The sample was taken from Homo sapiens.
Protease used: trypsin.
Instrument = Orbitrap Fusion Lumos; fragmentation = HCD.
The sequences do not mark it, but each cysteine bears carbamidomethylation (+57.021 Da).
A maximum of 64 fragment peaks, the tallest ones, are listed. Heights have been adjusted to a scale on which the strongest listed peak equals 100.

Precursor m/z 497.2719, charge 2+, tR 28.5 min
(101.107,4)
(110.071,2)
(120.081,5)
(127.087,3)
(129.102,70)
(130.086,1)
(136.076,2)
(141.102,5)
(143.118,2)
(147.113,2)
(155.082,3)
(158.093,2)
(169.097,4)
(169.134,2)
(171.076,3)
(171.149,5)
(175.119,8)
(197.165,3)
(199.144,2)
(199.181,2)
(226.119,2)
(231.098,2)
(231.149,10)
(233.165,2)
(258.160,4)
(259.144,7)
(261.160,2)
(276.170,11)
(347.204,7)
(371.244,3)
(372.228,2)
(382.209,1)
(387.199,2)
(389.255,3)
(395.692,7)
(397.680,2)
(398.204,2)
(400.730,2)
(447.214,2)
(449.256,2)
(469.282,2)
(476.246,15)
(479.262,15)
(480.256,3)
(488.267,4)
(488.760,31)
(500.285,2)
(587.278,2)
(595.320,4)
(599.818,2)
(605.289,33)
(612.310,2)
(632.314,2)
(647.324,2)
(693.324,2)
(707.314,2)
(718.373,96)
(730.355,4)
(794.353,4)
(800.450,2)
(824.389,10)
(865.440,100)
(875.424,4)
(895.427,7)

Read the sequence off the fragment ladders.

The precursor appears at m/z 497.2719 with charge 2+; its neutral mass is 992.529 Da.

y ladder, read from the C-terminal end, beginning with water plus a proton (19.018):
y1 175.119: +156.101 = R
y3 347.204: +172.085 = possibly A + T (order not shown)
y4 476.246: +129.042 = E
y5 605.289: +129.043 = E
y7 865.440: +260.151 = possibly F + L/I (order not shown)
MH+ exceeds the last y ion by 128.10, corresponding to K

Take a proton (1.007) as the start and read the b series from the N-terminus:
b2 276.170: +275.163 = possibly F + K (order not shown)
b3 389.255: +113.085 = L/I
b 718.373: +329.118 = a stretch that the mass alone does not identify
Whole peptide (MH+, less water) minus the last b ion: 257.15 = possibly E + K, or R + T (order not shown)

Between the cleavages of b 276.170 and y 865.440, by the precursor mass: 147.07 = F
Between the cleavages of b 718.373 and y 347.204, by the precursor mass: 71.03 = A
Between the cleavages of b 718.373 and y 175.119, by the precursor mass: 101.05 = T

The match is the peptide KFLEEATR. Its calculated mass is 992.529 Da. The ladders do not distinguish L from I.

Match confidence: confident, 99%
Peak annotations: 101.107 (a1), 120.081 (immonium F), 158.093 (y1-NH3), 175.119 (y1), 233.165 (FL-CO internal), 258.160 (b2-H2O), 259.144 (b2-NH3), 261.160 (FL internal), 276.170 (b2), 347.204 (y3), 371.244 (b3-H2O), 372.228 (b3-NH3), 389.255 (b3), 476.246 (y4), 488.267 (precursor-H2O++), 488.760 (precursor-NH3++), 500.285 (b4-H2O), 587.278 (y5-H2O), 605.289 (y5), 718.373 (b6), 865.440 (y7)